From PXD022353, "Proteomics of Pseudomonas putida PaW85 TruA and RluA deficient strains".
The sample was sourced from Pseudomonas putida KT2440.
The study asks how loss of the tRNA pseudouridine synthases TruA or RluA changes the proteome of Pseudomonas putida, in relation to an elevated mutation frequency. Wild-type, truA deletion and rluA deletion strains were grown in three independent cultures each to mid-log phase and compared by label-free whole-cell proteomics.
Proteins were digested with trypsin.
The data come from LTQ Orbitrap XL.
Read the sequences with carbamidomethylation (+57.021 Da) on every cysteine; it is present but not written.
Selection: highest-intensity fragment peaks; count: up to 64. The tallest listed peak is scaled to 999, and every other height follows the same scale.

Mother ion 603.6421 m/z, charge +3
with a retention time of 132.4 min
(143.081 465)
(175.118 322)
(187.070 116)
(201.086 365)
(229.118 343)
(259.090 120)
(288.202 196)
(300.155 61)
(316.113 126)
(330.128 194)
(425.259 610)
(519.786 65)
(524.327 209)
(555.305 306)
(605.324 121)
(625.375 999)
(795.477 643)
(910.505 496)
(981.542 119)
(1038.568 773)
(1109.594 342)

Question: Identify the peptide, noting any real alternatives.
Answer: AALDAEEAGADGITVHLR (0.99)

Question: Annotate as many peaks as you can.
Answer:
143.081: b2
175.118: y1
187.070: int(DA)
201.086: int(AE)
229.118: int(LD)
259.090: int(EE)
288.202: y2
300.155: int(ALD)
316.113: int(DAE)
330.128: int(AEE)
425.259: y3
519.786: y10 2+
524.327: y4
555.305: y11 2+
625.375: y5
795.477: y7
910.505: y8
981.542: y9
1038.568: y10
1109.594: y11

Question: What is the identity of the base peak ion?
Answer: m/z 625.375 is identified as y5, representing the last 5 residues (TVHLR), charge 1+.

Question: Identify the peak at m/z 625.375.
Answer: You are looking at y5 at m/z 625.375, which corresponds to the last 5 residues (TVHLR), charge 1+.

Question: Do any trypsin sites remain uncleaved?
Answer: No missed cleavages.

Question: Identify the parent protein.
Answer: Pyridoxine 5'-phosphate synthase (pdxJ, Q88MY2), residues 33 to 50.